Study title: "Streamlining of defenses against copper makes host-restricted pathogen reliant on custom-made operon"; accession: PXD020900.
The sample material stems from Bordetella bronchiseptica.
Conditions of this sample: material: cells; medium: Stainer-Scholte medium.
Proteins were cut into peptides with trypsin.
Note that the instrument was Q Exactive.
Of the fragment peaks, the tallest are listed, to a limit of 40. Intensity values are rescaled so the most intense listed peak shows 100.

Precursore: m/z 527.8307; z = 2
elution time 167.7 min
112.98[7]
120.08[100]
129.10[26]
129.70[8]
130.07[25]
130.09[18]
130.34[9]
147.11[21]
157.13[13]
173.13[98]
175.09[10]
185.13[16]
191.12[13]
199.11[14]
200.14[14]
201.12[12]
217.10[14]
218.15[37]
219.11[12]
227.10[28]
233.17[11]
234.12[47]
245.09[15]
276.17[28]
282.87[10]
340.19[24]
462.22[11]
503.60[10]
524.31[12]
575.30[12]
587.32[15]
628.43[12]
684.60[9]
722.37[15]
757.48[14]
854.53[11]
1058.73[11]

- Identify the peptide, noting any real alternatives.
  TVPELIALAK
Est. probability: 99%

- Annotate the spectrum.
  [(129.10, "y1-H2O"), (130.09, "y1-NH3"), (147.11, "y1"), (173.13, "a2"), (200.14, "y2-H2O"), (201.12, "b2"), (218.15, "y2"), (340.19, "internal PEL"), (524.31, "internal PELIA"), (628.43, "y6"), (757.48, "y7"), (854.53, "y8")]

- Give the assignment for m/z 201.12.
  m/z 201.12 is assigned as b2, that is, the first 2 residues (TV), charge 1+.

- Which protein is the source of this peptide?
  Tripartite tricarboxylate transporter family receptor (L490_4630, A0ABR4RJV5), residues 154 to 163.

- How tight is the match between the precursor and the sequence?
  We calculate m/z 527.8290, so the error is +3.3 ppm.

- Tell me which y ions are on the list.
  y1, y2, y6, y7 and y8.